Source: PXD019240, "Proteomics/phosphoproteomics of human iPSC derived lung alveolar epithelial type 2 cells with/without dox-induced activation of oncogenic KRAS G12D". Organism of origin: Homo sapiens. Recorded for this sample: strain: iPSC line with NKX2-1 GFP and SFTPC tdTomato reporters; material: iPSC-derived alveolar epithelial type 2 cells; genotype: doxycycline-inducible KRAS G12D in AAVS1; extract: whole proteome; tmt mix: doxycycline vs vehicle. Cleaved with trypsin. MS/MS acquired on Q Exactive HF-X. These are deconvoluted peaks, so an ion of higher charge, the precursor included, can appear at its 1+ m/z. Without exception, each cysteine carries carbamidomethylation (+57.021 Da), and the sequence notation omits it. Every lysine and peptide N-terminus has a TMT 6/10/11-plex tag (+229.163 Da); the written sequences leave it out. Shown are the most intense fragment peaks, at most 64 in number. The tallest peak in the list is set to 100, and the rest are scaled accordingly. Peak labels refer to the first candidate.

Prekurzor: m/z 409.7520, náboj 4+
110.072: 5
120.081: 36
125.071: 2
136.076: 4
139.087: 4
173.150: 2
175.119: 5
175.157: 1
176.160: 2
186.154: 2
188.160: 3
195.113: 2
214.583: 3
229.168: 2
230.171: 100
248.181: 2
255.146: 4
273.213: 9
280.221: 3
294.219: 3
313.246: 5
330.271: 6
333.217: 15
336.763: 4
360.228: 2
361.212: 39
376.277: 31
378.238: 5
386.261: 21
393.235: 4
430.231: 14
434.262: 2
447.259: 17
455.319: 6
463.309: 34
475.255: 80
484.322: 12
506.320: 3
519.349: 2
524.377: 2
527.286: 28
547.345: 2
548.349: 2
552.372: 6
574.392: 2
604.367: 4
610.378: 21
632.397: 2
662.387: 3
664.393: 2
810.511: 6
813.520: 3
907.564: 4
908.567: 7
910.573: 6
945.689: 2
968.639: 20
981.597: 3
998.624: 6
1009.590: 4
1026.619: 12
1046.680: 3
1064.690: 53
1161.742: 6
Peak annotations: 120.081 [immonium F] | 195.113 [int(PP)] | 230.171 [tag ion] | 333.217 [a1] | 361.212 [b1] | 376.277 [y1] | 447.259 [a2] | 455.319 [int(PK)] | 463.309 [y2] | 475.255 [b2] | 484.322 [y4 2+] | 552.372 [int(PPK)] | 610.378 [y3] | 998.624 [a5] | 1009.590 [b5-NH3] | 1026.619 [b5] | 1046.680 [y5-H2O] | 1064.690 [y5] | 1161.742 [y6]
Proposed peptide: MNPPKFSK 0.99
Mods: only the fixed ones | Molecular formula: C67[13C]12H129N14[15N]3O17S | Mass error: +0.1 ppm | Share of listed intensity explained: 68% | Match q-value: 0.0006 | Order taken from the database: none